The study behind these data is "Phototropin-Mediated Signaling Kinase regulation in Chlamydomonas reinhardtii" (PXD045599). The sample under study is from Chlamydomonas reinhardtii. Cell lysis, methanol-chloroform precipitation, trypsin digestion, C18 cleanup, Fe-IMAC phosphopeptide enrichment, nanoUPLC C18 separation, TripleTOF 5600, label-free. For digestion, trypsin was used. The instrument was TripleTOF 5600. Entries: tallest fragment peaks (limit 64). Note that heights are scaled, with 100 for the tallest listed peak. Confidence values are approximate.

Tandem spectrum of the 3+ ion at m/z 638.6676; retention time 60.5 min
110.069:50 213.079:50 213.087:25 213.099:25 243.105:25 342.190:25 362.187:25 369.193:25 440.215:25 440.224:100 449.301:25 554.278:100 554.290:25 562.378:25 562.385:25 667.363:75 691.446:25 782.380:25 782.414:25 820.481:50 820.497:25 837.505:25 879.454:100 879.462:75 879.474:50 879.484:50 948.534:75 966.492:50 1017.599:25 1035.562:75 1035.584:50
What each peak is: y2 +HG 213.099; y4 +GV 369.193; y6 +GQ 554.278; y7 +I 667.363; y8 +D 782.380; y9 +P 879.454; y9(2+) 440.224; y10 +S 966.492; b4 449.301; b5 +I 562.378; b7 +EE 820.481; b8 +Q 948.534; b9 +S 1035.562
Hits: {"VLVHIEEQSPDIGQGVHG": "90%"}
Modifications: none | Elemental formula: C83H132N24O28 | Monoisotopic mass: 1912.9643 Da | Error: +8.7 ppm | Matched intensity: 55% | Bond coverage: 10 of 17 | From protein: S-adenosylmethionine synthase (METM, A8HYU5) | Precursor neutral mass: 1912.981 Da | Cleavage: one end was not made by the enzyme | Order not fixed by the main ion series: V1-H4, G13-Q14, G15-V16, H17-G18